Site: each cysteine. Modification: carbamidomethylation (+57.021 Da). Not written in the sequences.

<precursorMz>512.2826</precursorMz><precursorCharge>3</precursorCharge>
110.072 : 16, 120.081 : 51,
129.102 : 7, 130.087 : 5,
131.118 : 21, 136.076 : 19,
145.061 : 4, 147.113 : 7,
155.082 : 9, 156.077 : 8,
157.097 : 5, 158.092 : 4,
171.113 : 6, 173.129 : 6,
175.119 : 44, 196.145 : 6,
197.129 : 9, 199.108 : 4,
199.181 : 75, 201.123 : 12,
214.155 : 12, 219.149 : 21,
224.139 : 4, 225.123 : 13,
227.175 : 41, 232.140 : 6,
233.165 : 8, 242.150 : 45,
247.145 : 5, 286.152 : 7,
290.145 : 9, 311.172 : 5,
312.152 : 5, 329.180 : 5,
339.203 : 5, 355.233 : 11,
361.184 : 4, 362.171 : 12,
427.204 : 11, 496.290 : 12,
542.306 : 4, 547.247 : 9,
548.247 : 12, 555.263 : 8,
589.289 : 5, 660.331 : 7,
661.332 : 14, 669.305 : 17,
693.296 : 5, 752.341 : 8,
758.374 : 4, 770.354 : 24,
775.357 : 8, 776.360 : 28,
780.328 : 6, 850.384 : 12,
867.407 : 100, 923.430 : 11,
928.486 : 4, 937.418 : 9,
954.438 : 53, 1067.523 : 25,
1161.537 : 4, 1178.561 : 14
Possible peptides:
1. ILLQLSPTNQHDR [99%]
Formula: C66H111N21O21 | Calculated mass: 1533.8263 Da | Intensity explained: 62%
Annotation:
  110.072 immonium H
  158.092 y1-NH3
  171.113 internal-PT-CO
  173.129 internal-LS-CO
  175.119 y1
  199.108 internal-PT
  199.181 a2
  201.123 internal-LS
  214.155 internal-LQ-CO
  227.175 b2
  242.150 internal-LQ
  290.145 y2
  311.172 internal-QLS-H2O
  329.180 internal-QLS
  355.233 internal-LLQ
  427.204 y3
  555.263 y4
  589.289 y10-H2O(2+)
  669.305 y5
  693.296 internal-PTNQHD
  752.341 y6-H2O
  770.354 y6
  850.384 y7-NH3
  867.407 y7
  937.418 y8-NH3
  954.438 y8
  1067.523 y9
  1178.561 y10-NH3

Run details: The study's record names Spodoptera frugiperda and Trichoplusia ni. Sample conditions: strain: Sf21; material: cells; extract: tryptic peptides, high pH reversed-phase prefractionated; method: MaxQuant Andromeda peak list, HCD FTMS. Protease: trypsin. Peaks come from MaxQuant's processed lists, in which most multiply charged fragments are given as 1+.